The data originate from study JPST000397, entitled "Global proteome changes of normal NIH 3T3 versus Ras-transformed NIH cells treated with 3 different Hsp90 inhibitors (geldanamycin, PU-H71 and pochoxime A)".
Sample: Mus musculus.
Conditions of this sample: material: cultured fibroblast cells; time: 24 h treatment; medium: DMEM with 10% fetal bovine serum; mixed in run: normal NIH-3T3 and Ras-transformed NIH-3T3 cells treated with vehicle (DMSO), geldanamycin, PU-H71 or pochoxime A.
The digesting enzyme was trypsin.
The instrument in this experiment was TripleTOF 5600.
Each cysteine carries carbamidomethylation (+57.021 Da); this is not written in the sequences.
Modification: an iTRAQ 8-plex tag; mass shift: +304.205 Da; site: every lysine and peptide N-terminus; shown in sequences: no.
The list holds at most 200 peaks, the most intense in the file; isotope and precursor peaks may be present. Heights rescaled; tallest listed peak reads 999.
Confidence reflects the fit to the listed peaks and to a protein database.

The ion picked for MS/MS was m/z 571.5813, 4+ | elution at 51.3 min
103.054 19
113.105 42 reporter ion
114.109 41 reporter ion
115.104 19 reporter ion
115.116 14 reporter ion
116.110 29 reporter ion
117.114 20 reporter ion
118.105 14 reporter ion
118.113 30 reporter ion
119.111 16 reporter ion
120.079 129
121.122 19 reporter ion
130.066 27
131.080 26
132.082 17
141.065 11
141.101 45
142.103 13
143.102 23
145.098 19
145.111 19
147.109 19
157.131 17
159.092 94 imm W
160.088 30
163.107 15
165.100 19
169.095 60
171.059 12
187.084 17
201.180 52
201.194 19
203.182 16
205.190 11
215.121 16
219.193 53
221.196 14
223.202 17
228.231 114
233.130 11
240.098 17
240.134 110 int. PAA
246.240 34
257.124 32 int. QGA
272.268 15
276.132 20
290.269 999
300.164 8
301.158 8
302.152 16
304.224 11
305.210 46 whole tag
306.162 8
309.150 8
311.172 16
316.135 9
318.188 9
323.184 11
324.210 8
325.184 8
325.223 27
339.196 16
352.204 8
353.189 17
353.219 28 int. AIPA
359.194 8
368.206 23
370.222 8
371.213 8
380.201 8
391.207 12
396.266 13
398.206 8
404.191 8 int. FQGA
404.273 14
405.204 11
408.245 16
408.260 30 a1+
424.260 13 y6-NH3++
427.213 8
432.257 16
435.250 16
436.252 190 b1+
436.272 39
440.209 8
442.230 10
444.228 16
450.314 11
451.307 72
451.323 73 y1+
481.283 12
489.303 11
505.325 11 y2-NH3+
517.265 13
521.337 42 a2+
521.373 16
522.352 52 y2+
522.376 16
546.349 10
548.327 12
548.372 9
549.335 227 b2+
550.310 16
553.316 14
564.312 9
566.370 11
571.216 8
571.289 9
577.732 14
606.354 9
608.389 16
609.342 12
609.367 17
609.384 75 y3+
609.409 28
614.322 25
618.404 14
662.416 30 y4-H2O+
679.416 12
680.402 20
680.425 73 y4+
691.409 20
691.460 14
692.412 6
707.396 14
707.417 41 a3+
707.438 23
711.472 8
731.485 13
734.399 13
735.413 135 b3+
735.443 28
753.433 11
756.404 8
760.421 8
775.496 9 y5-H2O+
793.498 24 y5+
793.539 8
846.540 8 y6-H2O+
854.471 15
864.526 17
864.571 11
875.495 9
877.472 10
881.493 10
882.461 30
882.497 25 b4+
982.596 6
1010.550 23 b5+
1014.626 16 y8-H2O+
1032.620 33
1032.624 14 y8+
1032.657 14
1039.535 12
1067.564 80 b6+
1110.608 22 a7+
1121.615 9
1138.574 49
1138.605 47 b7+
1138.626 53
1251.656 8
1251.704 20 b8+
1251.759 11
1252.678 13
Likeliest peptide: MLWFQGAIPAAIASAK
Assignment confidence: 99%
PTMs: only the fixed ones
Molecular formula: C93[13C]14H171N25[15N]2O25S
Theoretical neutral mass: 2282.3071 Da
Precursor mass error: -4.8 ppm
Explained intensity: 36%
Bond coverage: 13 of 15
Source protein: UBX domain-containing protein 4 (Ubxn4, Q8VCH8)
Organism: Mus musculus